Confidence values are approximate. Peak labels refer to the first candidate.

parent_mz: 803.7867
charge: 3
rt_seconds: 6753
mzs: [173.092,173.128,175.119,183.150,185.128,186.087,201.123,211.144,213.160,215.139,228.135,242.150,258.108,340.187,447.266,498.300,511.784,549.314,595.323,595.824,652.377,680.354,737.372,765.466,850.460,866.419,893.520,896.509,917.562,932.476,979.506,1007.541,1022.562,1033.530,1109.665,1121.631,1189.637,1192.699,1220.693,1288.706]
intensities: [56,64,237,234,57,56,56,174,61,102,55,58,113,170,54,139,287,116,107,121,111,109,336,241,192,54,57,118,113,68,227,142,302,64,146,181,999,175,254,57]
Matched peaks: y1 +R at 175.119 | y5 at 549.314 | y6 +M at 680.354 | y7 +G at 737.372 | y8 +L at 850.460 | y9 +E at 979.506 | y11 +PL at 1189.637 | y11 2+ at 595.323 | y12 +V at 1288.706 | b4 at 498.300 | b6 +PG at 652.377 | b7 +I at 765.466 | b8 +Q at 893.520 | b8 2+ at 447.266 | b9 +E at 1022.562 | b9 2+ at 511.784 | b10 +V at 1121.631 | b11 +V at 1220.693 | a11 at 1192.699 | internal-LP-CO at 183.150 | internal-LP at 211.144 | internal-GAV at 228.135 | internal-IQ at 242.150 | internal-QE at 258.108 | internal-PLE at 340.187 | y11 2+ isotope at 595.824
Top candidate: LRDLPGIQEVVPLELGMGAVFR - 90%
Intensity explained: 82%
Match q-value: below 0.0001
Source protein: Permease (MXAN_1604, Q1DBW7)
Residues: 106-127
Residues whose order the peaks leave open: L1-L4, P5-G6, P12-L13, G18-F21

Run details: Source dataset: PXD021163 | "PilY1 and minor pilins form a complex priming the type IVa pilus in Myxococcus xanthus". The analysed material came from Myxococcus xanthus DK 1622. Sample details: strain: DK1622 derivative. Enzyme: trypsin. Mass spectrometer used: Q Exactive.